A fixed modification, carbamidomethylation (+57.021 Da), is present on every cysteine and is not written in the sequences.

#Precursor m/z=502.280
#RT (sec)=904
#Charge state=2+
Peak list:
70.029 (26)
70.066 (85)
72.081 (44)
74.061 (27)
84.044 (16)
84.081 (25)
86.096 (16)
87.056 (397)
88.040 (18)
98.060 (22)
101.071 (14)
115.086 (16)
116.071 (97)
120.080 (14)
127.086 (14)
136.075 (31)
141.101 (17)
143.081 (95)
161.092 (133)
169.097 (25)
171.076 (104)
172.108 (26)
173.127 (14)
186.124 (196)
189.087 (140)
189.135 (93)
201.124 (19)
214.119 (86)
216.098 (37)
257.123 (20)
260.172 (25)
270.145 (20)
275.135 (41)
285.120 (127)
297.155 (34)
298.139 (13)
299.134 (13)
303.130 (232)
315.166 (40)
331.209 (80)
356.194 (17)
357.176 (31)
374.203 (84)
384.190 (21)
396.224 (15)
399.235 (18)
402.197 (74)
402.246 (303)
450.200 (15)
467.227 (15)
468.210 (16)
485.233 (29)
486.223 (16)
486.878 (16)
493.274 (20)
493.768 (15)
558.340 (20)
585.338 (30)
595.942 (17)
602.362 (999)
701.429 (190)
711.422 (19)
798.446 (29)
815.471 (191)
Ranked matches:
- STNVTVAAAR[Methyl] - 99%
Modifications: methylation on R10 | Theoretical neutral mass: 1002.5458 Da | Intensity explained: 86% | Bonds covered: 7 of 9 | Protein: DBIRD complex subunit ZNF326 (ZNF326, Q5BKZ1) | Location: 226-235 | Protein's organism: Homo sapiens | Residues the ladder does not order: S1-T2, T5-V6
Identified fragments: imm(V) 72.081 | imm(T) 74.061 | imm(N) 87.056 | int(AA-CO) 115.086 | int(AA) 143.081 | a2 161.092 | b2-H2O 171.076 | y1-NH3 172.108 | int(VT-CO) 173.127 | int(NV-CO) 186.124 | b2 189.087 | y1 189.135 | int(VT) 201.124 | int(NV) 214.119 | int(TN) 216.098 | y2 260.172 | a3 275.135 | b3-H2O 285.120 | int(TNV-H2O) 297.155 | b3 303.130 | int(TNV) 315.166 | y3 331.209 | a4 374.203 | b4-H2O 384.190 | y8-H2O^2+ 399.235 | b4 402.197 | y4 402.246 | b5-H2O 485.233 | b5-NH3 486.223 | parent-H2O^2+ 493.274 | parent-NH3^2+ 493.768 | y6-NH3 585.338 | y6 602.362 | y7 701.429 | y8-NH3 798.446 | y8 815.471

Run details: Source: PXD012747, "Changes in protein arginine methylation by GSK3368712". Organism(s): Homo sapiens. The study asks how inhibiting Type I protein arginine methyltransferases with GSK3368712 changes arginine methylation in cancer cell lines. Cells were treated with DMSO, GSK3368712, the PRMT5 inhibitor GSK3203591 or both for 4 days. Methylated peptides were enriched with antibodies against monomethyl, asymmetric dimethyl and symmetric dimethyl arginine. The protease used was trypsin. Which fragmentation method? HCD.